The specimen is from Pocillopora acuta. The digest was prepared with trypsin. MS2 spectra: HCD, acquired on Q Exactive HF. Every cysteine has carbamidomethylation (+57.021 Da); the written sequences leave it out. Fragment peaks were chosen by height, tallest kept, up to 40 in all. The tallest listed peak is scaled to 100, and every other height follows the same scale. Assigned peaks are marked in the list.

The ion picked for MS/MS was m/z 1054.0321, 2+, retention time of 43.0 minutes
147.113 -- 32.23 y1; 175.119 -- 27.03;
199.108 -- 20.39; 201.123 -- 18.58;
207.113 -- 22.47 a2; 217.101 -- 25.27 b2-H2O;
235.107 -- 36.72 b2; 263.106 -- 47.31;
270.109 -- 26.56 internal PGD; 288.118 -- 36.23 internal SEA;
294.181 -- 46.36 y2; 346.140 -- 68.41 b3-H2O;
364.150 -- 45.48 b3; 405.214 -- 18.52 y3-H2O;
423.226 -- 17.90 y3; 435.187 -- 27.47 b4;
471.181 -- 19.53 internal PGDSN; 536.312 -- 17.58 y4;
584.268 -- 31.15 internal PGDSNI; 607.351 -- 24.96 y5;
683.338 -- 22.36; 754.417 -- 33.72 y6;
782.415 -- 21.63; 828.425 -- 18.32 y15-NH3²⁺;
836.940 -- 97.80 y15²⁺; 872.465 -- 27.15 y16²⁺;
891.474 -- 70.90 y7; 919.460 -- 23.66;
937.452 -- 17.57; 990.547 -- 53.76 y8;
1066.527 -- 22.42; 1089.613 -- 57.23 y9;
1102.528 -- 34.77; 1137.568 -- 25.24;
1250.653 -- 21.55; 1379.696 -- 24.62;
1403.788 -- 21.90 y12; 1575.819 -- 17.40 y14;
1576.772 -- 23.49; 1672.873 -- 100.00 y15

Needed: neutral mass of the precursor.
By the relation M = (m/z − 1.00728) × 2, M is 2106.050 Da.

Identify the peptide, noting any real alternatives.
{"FSEAPGDSNIVVHFAIEFK": 0.99}

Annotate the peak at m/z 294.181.
The identity of the m/z 294.181 peak is y2: the last 2 residues (FK), charge 1+.

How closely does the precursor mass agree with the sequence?
With a calculated m/z of 1054.0284, the error comes to +3.5 ppm.

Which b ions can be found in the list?
b2, b3 and b4.